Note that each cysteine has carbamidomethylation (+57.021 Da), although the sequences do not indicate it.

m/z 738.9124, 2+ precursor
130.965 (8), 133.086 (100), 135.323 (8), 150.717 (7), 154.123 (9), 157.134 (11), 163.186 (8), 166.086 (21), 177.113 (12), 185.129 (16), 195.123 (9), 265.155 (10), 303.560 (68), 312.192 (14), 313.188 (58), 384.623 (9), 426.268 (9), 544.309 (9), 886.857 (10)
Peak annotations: 166.09: y1, 265.16: y2, 185.13: b2, 313.19: b3, 426.27: b4, 157.13: a2, 312.19: int. PLT
Best match: IAQLPLTGSMSIVF (confidence 90%)
Modified residues: none
Calculated monoisotopic mass: 1475.8058 Da
Precursor error: +3.0 ppm
Peptide ends: one end was not made by the enzyme

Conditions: The sample under study is from Equus caballus. Proteins were cut into peptides with trypsin. Data were collected on Q Exactive HF.